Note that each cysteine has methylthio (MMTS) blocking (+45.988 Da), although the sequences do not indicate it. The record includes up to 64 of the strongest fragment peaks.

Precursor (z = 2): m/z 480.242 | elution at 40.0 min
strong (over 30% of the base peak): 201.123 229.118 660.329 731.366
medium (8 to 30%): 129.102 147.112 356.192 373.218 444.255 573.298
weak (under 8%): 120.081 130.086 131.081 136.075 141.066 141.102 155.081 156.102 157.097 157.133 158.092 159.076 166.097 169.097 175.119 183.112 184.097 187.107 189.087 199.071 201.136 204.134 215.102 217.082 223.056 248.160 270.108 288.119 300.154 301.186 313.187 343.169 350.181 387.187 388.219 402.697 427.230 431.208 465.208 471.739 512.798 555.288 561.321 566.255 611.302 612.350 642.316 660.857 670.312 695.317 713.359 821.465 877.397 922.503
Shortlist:
  DLASEAPTR | 99%
Modified residues: none
Elemental formula: C39H66N12O16
Intensity explained: 77%
Cleavages seen: 6 of 8
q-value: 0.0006
Protein match: Protein kinase domain-containing protein (AXG93_2415s1410, A0A176VW18)
Protein's organism: Marchantia polymorpha
Observed mass: 958.469 Da
Peaks accounted for:
201.123	a2
731.366	y7
660.329	y6
229.118	b2
444.255	y4
573.298	y5
373.218	y3
356.192	y3-NH3
175.119	y1
713.359	y7-H2O
300.154	b3
141.102	int. AP-CO
217.082	int. SE
159.076	int. AS
427.230	y4-NH3
169.097	int. AP
270.108	int. ASE-H2O
189.087	int. SE-CO
288.119	int. ASE
555.288	y5-H2O
131.081	int. AS-CO
141.066	int. AS-H2O
199.071	int. SE-H2O
642.316	y6-H2O
158.092	y1-NH3
387.187	b4

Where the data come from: The sample comes from Marchantia polymorpha. The proteins had been digested by trypsin. Setup: Orbitrap Exploris 480, HCD.